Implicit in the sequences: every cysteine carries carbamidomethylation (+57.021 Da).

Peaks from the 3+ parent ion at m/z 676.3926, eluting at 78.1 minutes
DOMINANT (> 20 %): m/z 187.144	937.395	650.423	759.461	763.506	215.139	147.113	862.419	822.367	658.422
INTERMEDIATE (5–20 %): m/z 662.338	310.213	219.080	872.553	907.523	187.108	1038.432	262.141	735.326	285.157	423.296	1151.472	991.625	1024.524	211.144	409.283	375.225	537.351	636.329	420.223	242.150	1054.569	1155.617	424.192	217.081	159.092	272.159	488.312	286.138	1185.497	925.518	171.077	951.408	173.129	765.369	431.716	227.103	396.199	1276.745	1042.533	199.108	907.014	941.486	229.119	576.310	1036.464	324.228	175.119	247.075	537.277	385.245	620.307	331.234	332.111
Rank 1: TIATNHLGSFLLTGLLLDK
Certainty: 99%
Other contenders: nothing close
Error: +4.8 ppm
Intensity explained: 34%
Backbone bonds with an ion: 9 of 18
Measured neutral mass: 2026.156 Da
Order taken from the database: T1-I2, A3-L7, G8-F10, T13-L15
Ion assignments:
y1+: 147.113
a2+: 187.144
b2+: 215.139
y2+: 262.141
int. LTG: 272.159
y3+: 375.225
int. LLTG: 385.245
int. ATNH: 424.192
y4+: 488.312
y7+: 759.461
y8+: 872.553
y17++: 907.014
y17++ 13C: 907.523
b10-H2O+: 1024.524
b10+: 1042.533
b11+: 1155.617
y12+: 1276.745
Apparently also in the isolation window: LPIVVGALLDVDCSEDAIK [z=3] - b2+ 211.144, b3+ 324.228, y3+ 331.234, b4+ 423.296, b7+ 650.423, y6+ 662.338, b8+ 763.506, y7+ 822.367, y8+ 937.395, b10+ 991.625, y9+ 1036.464

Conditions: Apparently 1 µg total protein injected on a Q Exactive with a 12 cm column at room temperature; acetic acid may have been used in extraction. The peptides come from proteins digested with trypsin. Fragmentation used: HCD.